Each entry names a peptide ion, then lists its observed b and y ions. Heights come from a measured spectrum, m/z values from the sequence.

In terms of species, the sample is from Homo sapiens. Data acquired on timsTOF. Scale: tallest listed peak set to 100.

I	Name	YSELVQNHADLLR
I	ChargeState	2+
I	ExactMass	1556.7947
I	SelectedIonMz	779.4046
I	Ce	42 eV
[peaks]
peak(380.145, 27) = b3
peak(401.287, 21) = y3
peak(493.229, 39) = b4
peak(516.314, 25) = y4
peak(587.351, 29) = y5
peak(592.298, 49) = b5
peak(724.410, 42) = y6
peak(834.399, 25) = b7
peak(838.453, 100) = y7
peak(966.512, 39) = y8
peak(971.458, 21) = b8
peak(1065.580, 61) = y9
peak(1157.522, 23) = b10
peak(1307.707, 12) = y11

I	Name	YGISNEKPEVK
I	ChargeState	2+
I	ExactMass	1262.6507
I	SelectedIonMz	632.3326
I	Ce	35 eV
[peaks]
peak(246.181, 68) = y2
peak(472.277, 100) = y4
peak(600.372, 52) = y5
peak(664.294, 78) = b6
peak(729.414, 55) = y6
peak(843.457, 22) = y7
peak(889.441, 33) = b8
peak(930.489, 54) = y8
peak(1100.595, 20) = y10

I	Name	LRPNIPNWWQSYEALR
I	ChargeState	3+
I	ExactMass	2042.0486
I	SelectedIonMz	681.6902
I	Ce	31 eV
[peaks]
peak(481.288, 58) = b4
peak(488.283, 100) = y4
peak(496.277, 39) = b8^2
peak(526.762, 59) = y8^2
peak(594.372, 32) = b5
peak(651.346, 99) = y5
peak(691.425, 21) = b6
peak(738.378, 54) = y6
peak(866.437, 52) = y7
peak(991.547, 23) = b8
peak(1177.626, 43) = b9

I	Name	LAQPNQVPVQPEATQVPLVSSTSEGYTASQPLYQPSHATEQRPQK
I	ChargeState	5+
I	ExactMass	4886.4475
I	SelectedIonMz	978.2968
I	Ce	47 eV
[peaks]
peak(372.224, 56) = y3
peak(547.789, 77) = y9^2
peak(652.341, 67) = b6
peak(751.410, 100) = b7
peak(785.426, 51) = y6
peak(890.460, 62) = y15^2
peak(954.490, 81) = y16^2
peak(1075.589, 62) = b10
peak(1084.048, 54) = y19^2
peak(1278.655, 30) = y11
peak(1302.128, 96) = y23^2